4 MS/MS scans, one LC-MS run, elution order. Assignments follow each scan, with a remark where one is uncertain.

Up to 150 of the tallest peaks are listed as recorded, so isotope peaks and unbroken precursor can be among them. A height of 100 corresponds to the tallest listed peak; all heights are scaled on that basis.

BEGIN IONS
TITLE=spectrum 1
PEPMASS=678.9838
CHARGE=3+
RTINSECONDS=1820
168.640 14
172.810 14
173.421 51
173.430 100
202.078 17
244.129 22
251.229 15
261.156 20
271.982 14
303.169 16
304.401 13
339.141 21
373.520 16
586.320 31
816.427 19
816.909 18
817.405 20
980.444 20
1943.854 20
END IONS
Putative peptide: SNHPIM(+15.99)VDGHDVMPEVNK (55%)
Assigned peaks:
244.129 → y2-NH3
261.156 → y2
339.141 → b3
586.320 → y5
816.427 → y7

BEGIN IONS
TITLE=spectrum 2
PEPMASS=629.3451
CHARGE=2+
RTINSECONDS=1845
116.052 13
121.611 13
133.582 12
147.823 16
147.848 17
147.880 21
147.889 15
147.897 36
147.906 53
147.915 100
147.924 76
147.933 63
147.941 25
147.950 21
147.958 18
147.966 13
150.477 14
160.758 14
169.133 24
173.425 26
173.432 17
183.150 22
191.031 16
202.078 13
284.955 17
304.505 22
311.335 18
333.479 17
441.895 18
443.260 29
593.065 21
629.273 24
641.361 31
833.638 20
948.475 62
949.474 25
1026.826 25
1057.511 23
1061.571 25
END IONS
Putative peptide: VPISGYPTPQAK (90%)
Modifications: none
Chemical formula: C58H92N14O17
Theoretical neutral mass: 1256.6765 Da
Precursor error: -0.7 ppm
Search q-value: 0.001
Residues the ladder does not order: V1-P2, S4-Y6, P7-T8, P9-K12
Assigned peaks:
169.133 → a2
443.260 → y4
641.361 → y6
948.475 → y9
949.474 → y9 isotope
1061.571 → y10

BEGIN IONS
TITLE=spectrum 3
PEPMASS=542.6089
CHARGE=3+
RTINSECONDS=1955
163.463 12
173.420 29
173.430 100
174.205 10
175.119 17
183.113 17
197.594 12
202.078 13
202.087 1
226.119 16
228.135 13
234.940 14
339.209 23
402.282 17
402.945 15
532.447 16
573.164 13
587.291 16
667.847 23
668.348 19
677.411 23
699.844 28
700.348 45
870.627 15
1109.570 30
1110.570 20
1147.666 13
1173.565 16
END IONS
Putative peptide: INPQSM(+15.99)FDFQVKR (90%)
Modifications: oxidation on M6
Chemical formula: C72H112N20O21S
Theoretical neutral mass: 1624.8032 Da
Precursor error: +1.0 ppm
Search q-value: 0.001
Residues the ladder does not order: I1-N2, P3-Q4, S5-D8, F9-Q10, V11-K12
Assigned peaks:
175.119 → y1
228.135 → b2
339.209 → y5²⁺
402.282 → y3
587.291 → y9²⁺
667.847 → y11-CH4SO²⁺
668.348 → y11-CH4SO²⁺ isotope
677.411 → y5
699.844 → y11²⁺
700.348 → y11²⁺ isotope
1109.570 → y9-CH4SO
1110.570 → y9-CH4SO isotope
1173.565 → y9

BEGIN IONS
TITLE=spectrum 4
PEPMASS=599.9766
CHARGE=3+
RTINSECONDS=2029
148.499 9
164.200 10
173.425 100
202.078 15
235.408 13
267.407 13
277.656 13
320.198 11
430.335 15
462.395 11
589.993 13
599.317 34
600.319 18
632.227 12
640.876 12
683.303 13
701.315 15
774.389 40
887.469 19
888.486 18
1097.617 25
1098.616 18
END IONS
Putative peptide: VPTSDGGSPILGYHLER (90%)
Modifications: none
Chemical formula: C79H124N22O26
Theoretical neutral mass: 1796.9057 Da
Precursor error: +1.3 ppm
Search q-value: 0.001
Residues the ladder does not order: V1-S8, P9-I10, G12-Y13, H14-R17
Assigned peaks:
277.656 → y4²⁺
683.303 → b8-H2O
701.315 → b8
774.389 → y6
887.469 → y7
1097.617 → y9
1098.616 → y9 isotope

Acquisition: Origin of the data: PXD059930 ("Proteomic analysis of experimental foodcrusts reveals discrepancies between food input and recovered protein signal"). The proteins had been digested by trypsin. The mass spectrometer used was Orbitrap Fusion, with HCD as the fragmentation method.